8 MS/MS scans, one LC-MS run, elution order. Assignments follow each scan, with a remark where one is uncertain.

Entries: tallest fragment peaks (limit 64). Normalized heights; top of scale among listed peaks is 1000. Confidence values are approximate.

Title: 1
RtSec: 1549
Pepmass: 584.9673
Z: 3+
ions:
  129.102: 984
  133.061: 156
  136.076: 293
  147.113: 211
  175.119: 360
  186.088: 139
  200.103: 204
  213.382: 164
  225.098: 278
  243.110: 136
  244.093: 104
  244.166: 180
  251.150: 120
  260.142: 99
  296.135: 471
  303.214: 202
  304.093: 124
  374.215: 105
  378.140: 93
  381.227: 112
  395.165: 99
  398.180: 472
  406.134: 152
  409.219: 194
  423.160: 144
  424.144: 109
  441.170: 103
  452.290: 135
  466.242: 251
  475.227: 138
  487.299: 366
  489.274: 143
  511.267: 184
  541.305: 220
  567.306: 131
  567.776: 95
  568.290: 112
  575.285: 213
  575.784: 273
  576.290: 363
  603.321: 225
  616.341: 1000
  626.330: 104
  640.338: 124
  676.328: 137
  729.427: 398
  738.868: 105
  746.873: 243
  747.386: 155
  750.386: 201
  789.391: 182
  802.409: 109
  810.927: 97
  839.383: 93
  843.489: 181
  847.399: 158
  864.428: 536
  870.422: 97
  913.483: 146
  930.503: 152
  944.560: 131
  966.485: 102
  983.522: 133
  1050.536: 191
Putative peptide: MKVNTQSVNFNADRK at M+1 (almost certain, 99%)
Peak labels: 147.11: y1, 303.21: y2, 489.27: y4, 603.32: y5, 750.39: y6, 864.43: y7, 1050.54: y9, 746.87: y13^2, 810.93: y14^2, 260.14: b2, 789.39: b7, 575.29: b10^2, 129.10: y1-18, 847.40: y7-17, 802.41: y14-17^2, 475.23: int(VNFN), 575.78: b10^2+i, 576.29: b10^2+2i

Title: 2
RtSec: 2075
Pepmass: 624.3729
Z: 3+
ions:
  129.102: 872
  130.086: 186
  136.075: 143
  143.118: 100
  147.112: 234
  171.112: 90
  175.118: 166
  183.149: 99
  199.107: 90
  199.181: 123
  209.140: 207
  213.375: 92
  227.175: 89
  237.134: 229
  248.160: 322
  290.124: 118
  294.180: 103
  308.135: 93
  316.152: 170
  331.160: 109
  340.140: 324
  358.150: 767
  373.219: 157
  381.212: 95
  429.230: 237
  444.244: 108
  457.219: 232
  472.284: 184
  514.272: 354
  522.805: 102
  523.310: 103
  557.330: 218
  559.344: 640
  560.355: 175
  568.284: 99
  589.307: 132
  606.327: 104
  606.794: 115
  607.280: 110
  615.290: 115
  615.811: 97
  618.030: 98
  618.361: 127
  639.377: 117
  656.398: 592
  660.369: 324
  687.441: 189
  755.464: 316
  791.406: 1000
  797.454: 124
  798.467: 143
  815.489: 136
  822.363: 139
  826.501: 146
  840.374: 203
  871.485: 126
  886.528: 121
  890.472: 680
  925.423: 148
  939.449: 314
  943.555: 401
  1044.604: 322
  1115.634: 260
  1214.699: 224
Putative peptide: KSDILVVATGAQKPTITK at M+1 (almost certain, 99%)
Peak labels: 147.11: y1, 248.16: y2, 559.34: y5, 687.44: y6, 815.49: y7, 886.53: y8, 943.56: y9, 472.28: y9^2, 1044.60: y10, 522.81: y10^2, 1115.63: y11, 1214.70: y12, 331.16: b3, 444.24: b4, 557.33: b5, 656.40: b6, 755.46: b7, 826.50: b8, 129.10: y1-18, 130.09: y1-17, 798.47: y7-17, 199.11: b2-17, 639.38: b6-17, 618.03: precursor-18^3, 618.36: precursor-17^3, 316.15: int(SDI), 429.23: int(SDIL), 523.31: y10^2+i

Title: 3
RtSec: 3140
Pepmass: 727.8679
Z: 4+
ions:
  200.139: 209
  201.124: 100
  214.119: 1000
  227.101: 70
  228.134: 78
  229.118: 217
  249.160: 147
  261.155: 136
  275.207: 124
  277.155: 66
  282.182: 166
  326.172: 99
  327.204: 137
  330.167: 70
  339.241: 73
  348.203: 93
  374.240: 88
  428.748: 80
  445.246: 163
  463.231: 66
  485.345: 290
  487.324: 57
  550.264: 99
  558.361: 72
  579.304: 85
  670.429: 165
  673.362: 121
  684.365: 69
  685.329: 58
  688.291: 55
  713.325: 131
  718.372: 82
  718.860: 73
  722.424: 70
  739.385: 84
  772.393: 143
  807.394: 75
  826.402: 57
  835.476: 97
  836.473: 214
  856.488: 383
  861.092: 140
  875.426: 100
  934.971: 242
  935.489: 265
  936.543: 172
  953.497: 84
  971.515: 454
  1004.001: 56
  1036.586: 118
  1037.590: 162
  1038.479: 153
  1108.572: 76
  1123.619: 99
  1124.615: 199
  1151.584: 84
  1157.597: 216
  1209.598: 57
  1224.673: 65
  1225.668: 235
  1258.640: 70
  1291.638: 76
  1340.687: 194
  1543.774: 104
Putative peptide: VNIYSDPLHPEVPTSTWN(deam)GEGQPIKK at M+1 (highly likely, 90%)
Peak labels: 275.21: y2, 485.35: y4, 670.43: y6, 856.49: y8, 428.75: y8^2, 971.52: y9, 1157.60: y10, 579.30: y10^2, 1258.64: y11, 1543.77: y14, 772.39: y14^2, 934.97: y17^2, 1108.57: y20^2, 739.39: y20^3, 1209.60: y22^2, 861.09: y23^3, 214.12: b2, 327.20: b3, 953.50: y9-18, 200.14: int(NI-28), 201.12: int(EV-28), 227.10: int(PE), 228.13: int(NI), 229.12: int(EV), 249.16: int(IY-28), 277.16: int(IY), 326.17: int(DPL), 339.24: int(PIK), 348.20: int(PLH), 463.23: int(DPLH), 688.29: int(PTSTWN(deam))

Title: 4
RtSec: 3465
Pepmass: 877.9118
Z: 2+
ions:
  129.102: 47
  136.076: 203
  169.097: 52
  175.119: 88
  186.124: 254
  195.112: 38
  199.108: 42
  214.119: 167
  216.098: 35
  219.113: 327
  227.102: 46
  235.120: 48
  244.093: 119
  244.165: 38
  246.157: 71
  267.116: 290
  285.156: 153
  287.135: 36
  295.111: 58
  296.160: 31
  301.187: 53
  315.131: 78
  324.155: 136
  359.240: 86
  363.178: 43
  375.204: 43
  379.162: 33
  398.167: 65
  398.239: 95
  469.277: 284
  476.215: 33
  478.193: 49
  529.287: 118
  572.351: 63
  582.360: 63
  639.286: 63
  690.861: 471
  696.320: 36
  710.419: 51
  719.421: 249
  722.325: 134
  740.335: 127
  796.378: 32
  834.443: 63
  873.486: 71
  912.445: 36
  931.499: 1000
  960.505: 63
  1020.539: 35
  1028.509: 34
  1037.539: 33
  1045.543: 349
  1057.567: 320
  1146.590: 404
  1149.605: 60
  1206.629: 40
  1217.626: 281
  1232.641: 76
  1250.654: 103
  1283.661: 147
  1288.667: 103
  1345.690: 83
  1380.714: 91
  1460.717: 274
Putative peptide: YMN(deam)GAATNPDFNVLAR (almost certain, 99%)
Peak labels: 175.12: y1, 246.16: y2, 359.24: y3, 572.35: y5, 719.42: y6, 834.44: y7, 931.50: y8, 1045.54: y9, 1146.59: y10, 1217.63: y11, 1288.67: y12, 1345.69: y13, 1460.72: y14, 796.38: y15^2, 295.11: b2, 1028.51: y9-17, 267.12: a2, 186.12: int(NV-28), 214.12: int(NV), 216.10: int(TN), 244.09: int(N(deam)GA), 287.14: int(ATN), 315.13: int(N(deam)GAA), 398.24: int(NVLA), 476.22: int(DFNV), 136.08: Y immonium

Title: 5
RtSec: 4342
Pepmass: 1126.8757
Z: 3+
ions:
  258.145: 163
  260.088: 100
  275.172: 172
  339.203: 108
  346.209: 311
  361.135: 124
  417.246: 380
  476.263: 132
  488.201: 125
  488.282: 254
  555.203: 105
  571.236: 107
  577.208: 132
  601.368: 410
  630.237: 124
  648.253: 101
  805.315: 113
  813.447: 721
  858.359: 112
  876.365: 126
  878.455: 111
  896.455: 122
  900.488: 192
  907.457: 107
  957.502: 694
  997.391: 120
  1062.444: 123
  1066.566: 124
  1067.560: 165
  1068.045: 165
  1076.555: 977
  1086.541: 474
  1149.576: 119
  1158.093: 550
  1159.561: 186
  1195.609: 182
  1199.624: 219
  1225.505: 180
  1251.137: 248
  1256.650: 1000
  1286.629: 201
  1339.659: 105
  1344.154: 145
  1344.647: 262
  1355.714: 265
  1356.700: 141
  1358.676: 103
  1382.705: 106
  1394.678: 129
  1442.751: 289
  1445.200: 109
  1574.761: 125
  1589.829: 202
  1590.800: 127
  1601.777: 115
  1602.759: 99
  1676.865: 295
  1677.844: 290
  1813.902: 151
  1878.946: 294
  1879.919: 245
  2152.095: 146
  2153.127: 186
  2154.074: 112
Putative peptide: VESGDTTDAWYPQLHSFSVGLEGSPDLAAAQK at M+2 (almost certain, 99%)
Peak labels: 275.17: y2, 346.21: y3, 417.25: y4, 488.28: y5, 601.37: y6, 813.45: y8, 900.49: y9, 957.50: y10, 1086.54: y11, 1199.62: y12, 1256.65: y13, 1355.71: y14, 1442.75: y15, 1589.83: y16, 1676.87: y17, 1813.90: y18, 907.46: y18^2, 2152.10: y21, 1076.56: y21^2, 1158.09: y22^2, 1251.14: y23^2, 1286.63: y24^2, 1344.15: y25^2, 1394.68: y26^2, 1445.20: y27^2, 1574.76: y30^2, 488.20: b5, 805.32: b8, 876.37: b9, 1062.44: b10, 1225.51: b11, 258.15: y2-17, 1067.56: y21-18^2, 1068.05: y21-17^2, 1149.58: y22-17^2, 571.24: b6-18, 858.36: b9-18, 260.09: int(SGD), 339.20: int(PQL), 361.14: int(SGDT), 476.26: int(PQLH), 1344.65: y25^2+i

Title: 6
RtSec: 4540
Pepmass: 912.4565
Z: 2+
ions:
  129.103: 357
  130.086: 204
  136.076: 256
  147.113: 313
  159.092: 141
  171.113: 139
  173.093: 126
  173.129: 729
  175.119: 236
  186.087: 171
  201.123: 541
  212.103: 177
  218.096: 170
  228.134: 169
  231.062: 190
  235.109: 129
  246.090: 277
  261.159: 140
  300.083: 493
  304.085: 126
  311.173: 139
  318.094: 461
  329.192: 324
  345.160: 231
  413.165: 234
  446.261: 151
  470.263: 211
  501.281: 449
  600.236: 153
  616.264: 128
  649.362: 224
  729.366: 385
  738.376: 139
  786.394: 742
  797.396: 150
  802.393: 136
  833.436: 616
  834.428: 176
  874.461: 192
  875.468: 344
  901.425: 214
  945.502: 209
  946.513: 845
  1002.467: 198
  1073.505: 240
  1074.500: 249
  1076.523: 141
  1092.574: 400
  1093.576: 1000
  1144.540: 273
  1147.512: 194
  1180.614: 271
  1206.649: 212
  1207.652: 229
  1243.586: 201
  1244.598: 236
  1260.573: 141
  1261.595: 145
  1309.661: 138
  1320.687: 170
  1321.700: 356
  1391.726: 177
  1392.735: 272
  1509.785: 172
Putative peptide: DDSIAN(deam)IFASNNIDAIK at M+2 (more likely than not, 80%) / DDSIANIFASNNIDAIK at M+3 (less likely, 10%)
Either deamidation, or the instrument picked a heavier isotope.
Peak labels, assuming the first: 147.11: y1, 446.26: y4, 874.46: y8, 945.50: y9, 1092.57: y10, 1320.69: y12, 1391.73: y13, 231.06: b2, 318.09: b3, 129.10: y1-18, 130.09: y1-17, 300.08: b3-18, 413.17: b4-18, 875.47: y8+i, 946.51: y9+i, 1093.58: y10+i, 1321.70: y12+i, 1392.74: y13+i

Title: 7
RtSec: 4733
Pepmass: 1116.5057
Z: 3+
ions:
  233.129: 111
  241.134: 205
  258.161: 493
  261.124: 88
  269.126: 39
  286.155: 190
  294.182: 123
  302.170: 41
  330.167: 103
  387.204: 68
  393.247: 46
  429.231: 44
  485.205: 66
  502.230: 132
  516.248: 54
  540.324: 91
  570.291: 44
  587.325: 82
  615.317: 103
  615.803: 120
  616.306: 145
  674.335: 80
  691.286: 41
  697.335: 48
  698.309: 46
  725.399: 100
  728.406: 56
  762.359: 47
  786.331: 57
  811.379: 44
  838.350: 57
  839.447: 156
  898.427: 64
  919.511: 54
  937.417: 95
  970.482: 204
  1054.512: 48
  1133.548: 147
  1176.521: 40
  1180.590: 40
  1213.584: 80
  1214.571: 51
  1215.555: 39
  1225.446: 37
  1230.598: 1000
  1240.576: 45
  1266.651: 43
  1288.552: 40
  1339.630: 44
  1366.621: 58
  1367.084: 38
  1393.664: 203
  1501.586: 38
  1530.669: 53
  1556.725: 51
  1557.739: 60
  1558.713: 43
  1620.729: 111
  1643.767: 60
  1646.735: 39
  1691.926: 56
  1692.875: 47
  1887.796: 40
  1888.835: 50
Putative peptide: WVTDIIEDNDEKDESYYPYMNGQFVFK at M+2 (almost certain, 98%)
Peak labels: 294.18: y2, 393.25: y3, 540.32: y4, 725.40: y6, 839.45: y7, 970.48: y8, 1133.55: y9, 1230.60: y10, 615.80: y10^2, 1393.66: y11, 697.34: y11^2, 1556.73: y12, 1643.77: y13, 1530.67: y25^2, 286.16: b2, 387.20: b3, 502.23: b4, 615.32: b5, 1213.58: y10-17, 258.16: a2, 233.13: int(YP-28), 261.12: int(YP), 330.17: int(TDI), 691.29: int(PYMNGQ), 616.31: y10^2+i, 1557.74: y12+i

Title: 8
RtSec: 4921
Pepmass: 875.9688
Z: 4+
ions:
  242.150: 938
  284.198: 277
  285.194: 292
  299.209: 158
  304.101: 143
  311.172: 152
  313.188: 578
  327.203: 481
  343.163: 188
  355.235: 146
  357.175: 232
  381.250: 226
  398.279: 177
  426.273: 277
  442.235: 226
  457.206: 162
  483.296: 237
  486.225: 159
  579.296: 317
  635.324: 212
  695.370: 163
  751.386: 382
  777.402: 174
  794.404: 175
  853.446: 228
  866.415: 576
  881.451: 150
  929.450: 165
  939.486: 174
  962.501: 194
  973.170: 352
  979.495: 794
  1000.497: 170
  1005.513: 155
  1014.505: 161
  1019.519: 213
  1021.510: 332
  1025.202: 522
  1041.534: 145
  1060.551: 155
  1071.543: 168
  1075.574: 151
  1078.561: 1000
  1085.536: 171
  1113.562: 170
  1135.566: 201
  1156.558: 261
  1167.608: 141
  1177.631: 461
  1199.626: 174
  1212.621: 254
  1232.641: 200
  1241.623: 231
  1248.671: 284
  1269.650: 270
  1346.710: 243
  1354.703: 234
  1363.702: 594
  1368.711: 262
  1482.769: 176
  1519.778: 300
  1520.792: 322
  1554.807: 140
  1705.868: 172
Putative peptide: VAAALGVTADAVDRAEALVNAGVDAVVIDTAHGHTK at M+3 (highly likely, 85%)
Peak labels: 442.24: y4, 579.30: y5, 751.39: y7, 866.42: y8, 979.50: y9, 1078.56: y10, 1177.63: y11, 1248.67: y12, 1363.70: y13, 1519.78: y15, 853.45: y25^3, 242.15: b3, 313.19: b4, 426.27: b5, 483.30: b6, 1019.52: b32^3, 1060.55: y10-18, 285.19: a4, 398.28: a5, 284.20: int(ALV), 327.20: int(LVN), 343.16: int(AGVD), 357.18: int(ADAV), 1520.79: y15+i

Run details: The sample analysed here came from Maribacter sp. MAR_2009_72. Experimental condition: strain: MAR_2009_72 (DSM 29384); material: cells; medium: HaHa_100V with 0.3 g/L casamino acids; treatment: galactose; dose: 2 g/L; time: harvest at OD600 0.25. Protease for the digest: trypsin. Instrument and fragmentation method: Q Exactive HF, HCD.